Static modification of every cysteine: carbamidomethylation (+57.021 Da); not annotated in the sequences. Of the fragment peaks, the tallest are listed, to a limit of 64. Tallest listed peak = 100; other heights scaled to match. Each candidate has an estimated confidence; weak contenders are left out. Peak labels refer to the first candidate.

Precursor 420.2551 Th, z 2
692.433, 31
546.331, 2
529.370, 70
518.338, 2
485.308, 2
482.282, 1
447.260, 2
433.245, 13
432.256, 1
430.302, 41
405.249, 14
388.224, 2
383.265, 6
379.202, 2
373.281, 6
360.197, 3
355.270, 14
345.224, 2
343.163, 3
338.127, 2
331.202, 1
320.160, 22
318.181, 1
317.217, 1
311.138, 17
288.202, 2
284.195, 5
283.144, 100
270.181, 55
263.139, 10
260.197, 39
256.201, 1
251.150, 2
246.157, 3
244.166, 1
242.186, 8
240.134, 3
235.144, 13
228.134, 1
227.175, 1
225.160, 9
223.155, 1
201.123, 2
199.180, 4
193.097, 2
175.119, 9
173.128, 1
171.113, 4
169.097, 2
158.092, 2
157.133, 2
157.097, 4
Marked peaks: y2 +IK at 260.197, y3 +L at 373.281, y4 +G at 430.302, y5 +V at 529.370, y6 +Y at 692.433, b2 +FY at 311.138, y2-H2O at 242.186, y3-H2O at 355.270, a2 at 283.144, internal VG at 157.097, internal GL at 171.113, internal LI-CO at 199.180, internal LI at 227.175, internal YV-CO at 235.144, internal YV at 263.139, internal VGL at 270.181, internal GLI at 284.195, internal YVG at 320.160, internal VGLI at 383.265, internal YVGL at 433.245
Ranked matches: {"FYVGLIK": "secure"}
Mods: none | Molecular formula: C43H66N8O9 | Precursor error: +0.4 ppm | Bonds covered: 5 of 6 | Protein: DUF5655 domain-containing protein (SPO1925, Q5LS46) | Species: Ruegeria pomeroyi | Precursor neutral mass: 838.496 Da | Residues the ladder does not order: I6-K7

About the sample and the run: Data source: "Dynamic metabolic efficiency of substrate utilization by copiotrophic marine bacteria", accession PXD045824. Organisms in this study: Alteromonas macleodii and Ruegeria pomeroyi DSS-3. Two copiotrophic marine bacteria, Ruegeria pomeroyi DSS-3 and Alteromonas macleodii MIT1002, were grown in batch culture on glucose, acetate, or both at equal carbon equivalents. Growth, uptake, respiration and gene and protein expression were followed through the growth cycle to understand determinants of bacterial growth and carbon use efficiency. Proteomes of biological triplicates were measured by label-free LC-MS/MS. Recorded for this sample: strain: DSS-3; material: cells; medium: glucose + acetate. Proteins were digested with trypsin. Measured on Orbitrap Fusion.